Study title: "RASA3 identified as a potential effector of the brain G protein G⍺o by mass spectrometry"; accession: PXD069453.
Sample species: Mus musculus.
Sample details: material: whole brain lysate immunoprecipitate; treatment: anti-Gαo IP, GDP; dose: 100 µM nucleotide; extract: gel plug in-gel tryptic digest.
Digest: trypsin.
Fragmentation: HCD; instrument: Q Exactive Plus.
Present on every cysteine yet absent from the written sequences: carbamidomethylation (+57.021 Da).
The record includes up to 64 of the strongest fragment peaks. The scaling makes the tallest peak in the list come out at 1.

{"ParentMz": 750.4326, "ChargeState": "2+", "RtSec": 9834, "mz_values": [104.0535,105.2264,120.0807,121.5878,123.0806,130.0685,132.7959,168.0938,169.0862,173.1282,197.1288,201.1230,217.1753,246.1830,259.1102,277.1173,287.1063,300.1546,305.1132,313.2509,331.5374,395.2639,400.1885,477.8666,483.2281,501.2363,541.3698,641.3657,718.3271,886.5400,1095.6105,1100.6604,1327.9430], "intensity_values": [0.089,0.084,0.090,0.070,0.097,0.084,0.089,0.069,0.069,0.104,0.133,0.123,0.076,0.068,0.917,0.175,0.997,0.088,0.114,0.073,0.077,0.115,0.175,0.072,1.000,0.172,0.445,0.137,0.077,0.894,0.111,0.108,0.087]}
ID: [Delta:H(2)C(2)]-EMLTLPTFPVVVK - probable
Modifications: an acetaldehyde adduct on the N-terminus | Calculated monoisotopic mass: 1498.8469 Da | Share of listed intensity explained: 75% | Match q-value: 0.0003 | Protein's organism: Mus musculus | Neutral mass: 1498.851 Da | Order taken from the database: E1-M2, P6-F8, P9-V11, V12-K13
Fragment matches:
y2: 246.1830
y5: 541.3698
y8: 886.5400
y10: 1100.6604
b2: 287.1063
b3: 400.1885
b4: 501.2363
b4-H2O: 483.2281
a2: 259.1102
internal PV: 197.1288
internal PVVV: 395.2639
internal PTFPVV: 641.3657
imm. M: 104.0535
imm. F: 120.0807